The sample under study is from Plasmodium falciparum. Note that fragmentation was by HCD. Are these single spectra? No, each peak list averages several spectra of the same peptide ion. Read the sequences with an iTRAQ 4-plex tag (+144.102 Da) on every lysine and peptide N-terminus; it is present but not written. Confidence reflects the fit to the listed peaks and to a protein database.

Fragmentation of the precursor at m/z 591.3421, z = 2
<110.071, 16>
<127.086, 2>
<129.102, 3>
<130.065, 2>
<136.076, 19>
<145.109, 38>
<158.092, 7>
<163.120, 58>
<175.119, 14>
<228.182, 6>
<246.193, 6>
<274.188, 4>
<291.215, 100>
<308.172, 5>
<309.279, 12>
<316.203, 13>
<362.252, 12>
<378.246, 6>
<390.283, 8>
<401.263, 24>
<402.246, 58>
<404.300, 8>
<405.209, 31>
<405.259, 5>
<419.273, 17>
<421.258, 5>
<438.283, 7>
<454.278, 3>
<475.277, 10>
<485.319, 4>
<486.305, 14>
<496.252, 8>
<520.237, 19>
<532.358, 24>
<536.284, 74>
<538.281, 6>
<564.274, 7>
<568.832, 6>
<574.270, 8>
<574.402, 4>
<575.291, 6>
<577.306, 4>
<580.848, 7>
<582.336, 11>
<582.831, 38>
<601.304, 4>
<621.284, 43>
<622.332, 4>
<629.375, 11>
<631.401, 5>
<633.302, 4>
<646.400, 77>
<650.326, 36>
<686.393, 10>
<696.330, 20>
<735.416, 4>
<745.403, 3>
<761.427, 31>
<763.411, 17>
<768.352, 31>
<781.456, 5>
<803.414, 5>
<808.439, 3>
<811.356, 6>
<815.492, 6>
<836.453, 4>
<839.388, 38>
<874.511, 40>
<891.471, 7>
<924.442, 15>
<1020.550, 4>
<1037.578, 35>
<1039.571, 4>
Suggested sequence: YLDNIQK
Certainty: near certain
Modified residues: only the fixed ones
Chemical formula: C48[13C]6H88N12[15N]2O15
Calculated mass: 1180.6696 Da
Matched intensity: 54%
Order taken from the database: none
Fragment assignments: 136.076 = immonium Y; 145.109 = tag ion; 274.188 = y1-NH3; 291.215 = y1; 308.172 = b1; 401.263 = y2-H2O; 402.246 = y2-NH3; 419.273 = y2; 421.258 = b2; 532.358 = y3; 536.284 = b3; 582.336 = p-H2O^2; 582.831 = p-NH3^2; 622.332 = a4; 629.375 = y4-NH3; 633.302 = b4-NH3; 646.400 = y4; 650.326 = b4; 735.416 = a5; 745.403 = b5-H2O; 761.427 = y5; 763.411 = b5; 874.511 = y6; 891.471 = b6